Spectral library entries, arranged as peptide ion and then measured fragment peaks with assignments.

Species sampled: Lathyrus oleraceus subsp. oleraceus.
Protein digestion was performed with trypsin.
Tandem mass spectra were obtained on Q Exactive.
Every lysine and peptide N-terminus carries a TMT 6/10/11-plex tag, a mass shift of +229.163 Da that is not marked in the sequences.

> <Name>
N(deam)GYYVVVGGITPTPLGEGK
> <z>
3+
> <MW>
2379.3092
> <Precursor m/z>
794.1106
> 110.072/19
> 115.087/3
> 120.081/10
> 136.076/14 "immonium Y"
> 143.118/3
> 155.081/3
> 159.076/3
> 159.092/3
> 171.113/7
> 173.128/4
> 173.149/5
> 175.119/6
> 175.156/2
> 181.097/7
> 183.149/5
> 185.165/2
> 186.153/5
> 187.072/2
> 188.160/7
> 190.917/2
> 197.128/2
> 199.108/5
> 211.144/5
> 213.088/2
> 213.160/4
> 215.139/3
> 224.177/2
> 226.118/4
> 230.170/76 "whole tag"
> 235.119/2
> 247.197/2
> 248.181/10
> 253.251/100
> 255.250/89
> 257.257/76
> 259.273/57
> 260.118/2
> 267.109/4
> 273.212/16
> 285.839/2
> 287.192/2
> 289.633/3
> 290.146/3
> 295.103/5
> 300.504/2
> 301.207/28
> 315.259/4
> 338.146/5
> 343.253/3
> 345.197/13 "b1"
> 347.542/3
> 351.202/3
> 351.311/4
> 366.141/8
> 376.275/19 "y1"
> 384.263/3
> 386.296/9
> 389.784/3
> 414.291/32
> 432.751/3
> 433.297/31 "y2"
> 512.377/4
> 513.360/30
> 532.368/4
> 537.287/6 "a3"
> 562.339/6 "y3"
> 565.282/13 "b3"
> 619.363/29 "y4"
> 626.444/22
> 663.387/9
> 700.350/6 "a4"
> 725.514/11
> 728.343/41 "b4"
> 730.857/4
> 732.443/7 "y5"
> 782.878/4
> 799.420/10 "a5"
> 827.415/55 "b5"
> 829.494/23 "y6"
> 863.502/6
> 926.483/16 "b6"
> 932.193/5
> 962.573/6
> 1027.598/8 "y8"
> 1064.572/5
> 1139.591/8 "b9"
How sure: high